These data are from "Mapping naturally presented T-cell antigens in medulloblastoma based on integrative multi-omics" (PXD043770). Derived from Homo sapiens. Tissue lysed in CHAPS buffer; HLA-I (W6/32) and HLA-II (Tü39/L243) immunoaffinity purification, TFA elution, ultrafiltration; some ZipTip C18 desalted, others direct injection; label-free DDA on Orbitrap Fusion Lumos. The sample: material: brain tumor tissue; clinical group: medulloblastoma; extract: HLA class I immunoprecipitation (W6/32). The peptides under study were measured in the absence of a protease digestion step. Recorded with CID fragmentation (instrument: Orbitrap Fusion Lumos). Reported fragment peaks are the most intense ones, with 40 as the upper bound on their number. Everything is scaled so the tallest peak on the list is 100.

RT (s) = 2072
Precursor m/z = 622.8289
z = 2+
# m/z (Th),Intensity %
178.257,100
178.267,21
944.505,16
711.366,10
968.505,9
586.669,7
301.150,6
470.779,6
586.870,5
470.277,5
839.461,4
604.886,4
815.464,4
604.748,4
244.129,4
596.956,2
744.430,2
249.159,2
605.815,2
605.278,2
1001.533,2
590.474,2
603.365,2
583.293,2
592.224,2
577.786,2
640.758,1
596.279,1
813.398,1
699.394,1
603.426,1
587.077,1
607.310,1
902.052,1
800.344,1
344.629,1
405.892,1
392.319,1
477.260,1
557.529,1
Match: IYEKPLAEGPQ
Certainty: 99%
Competing matches: none
PTMs: none; Molecular formula: C57H89N13O18; Precursor mass error: -1.3 ppm; Bonds covered: 7 of 10; Protein match: Cysteine-rich protein 2 (CRIP2, P52943); Residues: 76-86; Precursor neutral mass: 1243.643 Da; Residues the ladder does not order: I1-Y2, P5-L6, P10-Q11
What each peak is: 244.129: y2; 301.150: y3; 711.366: y7; 839.461: y8; 968.505: y9; 744.430: b6; 815.464: b7; 944.505: b8; 1001.533: b9; 249.159: a2